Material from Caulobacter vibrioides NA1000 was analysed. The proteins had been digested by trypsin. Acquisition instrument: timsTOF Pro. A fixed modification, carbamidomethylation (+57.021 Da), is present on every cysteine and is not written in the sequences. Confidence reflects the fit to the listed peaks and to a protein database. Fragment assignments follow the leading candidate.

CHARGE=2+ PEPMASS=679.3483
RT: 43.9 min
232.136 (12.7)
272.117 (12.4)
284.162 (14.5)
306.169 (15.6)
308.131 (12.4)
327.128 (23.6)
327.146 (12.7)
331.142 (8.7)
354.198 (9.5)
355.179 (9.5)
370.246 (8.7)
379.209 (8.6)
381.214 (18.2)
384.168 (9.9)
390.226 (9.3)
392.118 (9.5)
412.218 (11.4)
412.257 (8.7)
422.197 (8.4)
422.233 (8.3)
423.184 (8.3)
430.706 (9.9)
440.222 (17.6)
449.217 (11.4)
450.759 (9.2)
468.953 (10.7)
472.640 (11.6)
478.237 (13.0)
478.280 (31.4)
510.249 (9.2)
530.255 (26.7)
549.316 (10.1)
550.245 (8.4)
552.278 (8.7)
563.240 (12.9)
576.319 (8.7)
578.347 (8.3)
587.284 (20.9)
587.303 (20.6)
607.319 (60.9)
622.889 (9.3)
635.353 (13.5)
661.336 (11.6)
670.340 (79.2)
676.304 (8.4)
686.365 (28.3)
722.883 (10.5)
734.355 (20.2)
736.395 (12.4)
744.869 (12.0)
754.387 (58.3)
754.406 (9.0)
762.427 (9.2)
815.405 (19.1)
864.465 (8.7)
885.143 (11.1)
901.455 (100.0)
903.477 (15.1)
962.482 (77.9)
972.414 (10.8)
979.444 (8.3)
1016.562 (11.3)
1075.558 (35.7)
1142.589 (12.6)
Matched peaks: y3 +FGR 379.209 | y4 +V 478.280 | y5 +E 607.319 | y6 +F 754.387 | y7 +F 901.455 | y9 +QI 1142.589 | b3-NH3 327.128 | b5-NH3 587.284 | b6-NH3 734.355 | precursor-H2O(2+) 670.340
Peptide matches:
  QSQIFFEVFGR | very high
Modified residues: none
Chemical formula: C64H92N16O17
Monoisotopic mass: 1356.6826 Da
Mass error: -0.4 ppm
Explained intensity: 36%
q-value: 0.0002
Protein's organism: Caulobacter vibrioides
Observed mass: 1356.682 Da